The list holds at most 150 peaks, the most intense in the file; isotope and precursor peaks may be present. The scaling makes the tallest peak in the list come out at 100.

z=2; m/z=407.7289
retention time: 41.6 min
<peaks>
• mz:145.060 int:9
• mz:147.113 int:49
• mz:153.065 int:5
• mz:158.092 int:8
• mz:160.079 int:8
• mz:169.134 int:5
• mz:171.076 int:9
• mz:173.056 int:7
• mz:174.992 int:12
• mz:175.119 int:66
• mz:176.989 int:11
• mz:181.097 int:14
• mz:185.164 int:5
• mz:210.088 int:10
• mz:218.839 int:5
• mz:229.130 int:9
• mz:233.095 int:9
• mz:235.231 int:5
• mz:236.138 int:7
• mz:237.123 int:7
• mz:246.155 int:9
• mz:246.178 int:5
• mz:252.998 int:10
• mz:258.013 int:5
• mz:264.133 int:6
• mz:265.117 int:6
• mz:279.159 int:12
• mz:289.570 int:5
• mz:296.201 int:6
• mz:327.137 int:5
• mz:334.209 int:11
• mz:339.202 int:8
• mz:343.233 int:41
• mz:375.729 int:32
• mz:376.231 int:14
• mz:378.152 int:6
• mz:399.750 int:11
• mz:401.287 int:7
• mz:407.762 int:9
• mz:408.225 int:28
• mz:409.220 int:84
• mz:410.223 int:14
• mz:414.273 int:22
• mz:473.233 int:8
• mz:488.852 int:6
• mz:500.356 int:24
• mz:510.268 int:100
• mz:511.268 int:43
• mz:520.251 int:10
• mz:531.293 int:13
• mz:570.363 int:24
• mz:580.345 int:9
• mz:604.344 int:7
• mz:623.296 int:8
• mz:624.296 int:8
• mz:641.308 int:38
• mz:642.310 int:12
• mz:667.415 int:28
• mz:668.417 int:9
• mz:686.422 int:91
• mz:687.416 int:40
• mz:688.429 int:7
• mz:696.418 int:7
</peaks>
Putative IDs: {"M[Oxidation]PGVAPVK": "99%"}
Modifications: oxidation on M1; Molecular formula: C36H63N9O10S; Monoisotopic mass: 813.4419 Da; Precursor mass error: +1.7 ppm; Explained intensity: 26%; Backbone bonds with an ion: 6 of 7; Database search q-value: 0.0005; Residues whose order the peaks leave open: G3-V4
Peak identities: 147.113 y1 +K | 246.178 y2 +V | 343.233 y3 +P | 414.273 y4 +A | 570.363 y6 +GV | 667.415 y7 +P | 334.209 y7(2+) | 181.097 b2-64 | 408.225 b5-64 | 604.344 b7-64 | 375.729 precursor-64(2+) | 376.231 precursor-64(2+)+i | 668.417 y7+i

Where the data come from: The protease used was trypsin. Fragmented by HCD.